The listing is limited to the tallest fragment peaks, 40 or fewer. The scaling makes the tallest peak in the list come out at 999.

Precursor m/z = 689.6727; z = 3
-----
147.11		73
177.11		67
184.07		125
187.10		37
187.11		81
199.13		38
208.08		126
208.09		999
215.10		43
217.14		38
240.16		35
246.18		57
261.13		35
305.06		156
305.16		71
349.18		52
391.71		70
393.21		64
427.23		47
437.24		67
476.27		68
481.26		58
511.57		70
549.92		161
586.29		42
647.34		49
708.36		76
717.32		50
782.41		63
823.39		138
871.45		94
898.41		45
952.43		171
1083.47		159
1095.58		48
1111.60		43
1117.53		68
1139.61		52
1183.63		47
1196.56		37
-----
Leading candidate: QVTQELTALMEDTMTEVK [high, 99%]
PTMs: none; Explained intensity: 26%; Bonds covered: 9 of 17; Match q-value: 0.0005; Protein: Apolipoprotein E (Apoe, P08226); Organism: Mus musculus; Cleavage: one end was not made by the enzyme; Order not fixed by the main ion series: Q1-E5, L6-A8, T13-M14, T15-E16
Identified fragments:
147.11  y(1)
246.18  y(2)
476.27  y(4)
586.29  b(5)
708.36  y(6)
782.41  b(7)-H2O
823.39  y(7)
871.45  b(8)
952.43  y(8)
1083.47  y(9)
1196.56  y(10)

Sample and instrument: The sample is from Mus musculus. Sample conditions: material: cerebrospinal fluid. Enzyme used for proteolysis: trypsin. These are HCD spectra acquired on Q Exactive HF.